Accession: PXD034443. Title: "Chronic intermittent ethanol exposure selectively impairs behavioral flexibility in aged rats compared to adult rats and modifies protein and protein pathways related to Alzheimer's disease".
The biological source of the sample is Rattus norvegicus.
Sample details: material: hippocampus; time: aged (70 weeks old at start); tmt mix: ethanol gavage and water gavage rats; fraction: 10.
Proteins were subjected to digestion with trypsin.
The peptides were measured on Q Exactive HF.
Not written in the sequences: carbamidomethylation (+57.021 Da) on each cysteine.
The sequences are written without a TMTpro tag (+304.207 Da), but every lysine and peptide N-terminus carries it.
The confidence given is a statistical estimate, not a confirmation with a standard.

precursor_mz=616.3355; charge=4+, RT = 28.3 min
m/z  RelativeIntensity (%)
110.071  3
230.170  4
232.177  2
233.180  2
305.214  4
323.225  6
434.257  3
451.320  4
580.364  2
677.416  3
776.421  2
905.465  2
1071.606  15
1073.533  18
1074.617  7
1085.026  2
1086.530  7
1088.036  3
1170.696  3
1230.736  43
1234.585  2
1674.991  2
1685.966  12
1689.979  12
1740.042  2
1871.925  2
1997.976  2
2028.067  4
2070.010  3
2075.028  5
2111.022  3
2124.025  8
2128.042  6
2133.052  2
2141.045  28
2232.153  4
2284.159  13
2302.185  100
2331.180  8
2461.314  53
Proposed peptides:
1. EARDEAEEKSEEK (confidence 90%)
Modifications: only the fixed ones
Theoretical neutral mass: 2461.3118 Da
Share of listed intensity explained: 5%
Cleavages seen: 6 of 12
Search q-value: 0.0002
Ions assigned: cleaved tag (305.214) | y1 (451.320) | b1 (434.257) | b8 (1234.585) | b4 (776.421) | b5 (905.465) | y2 (580.364)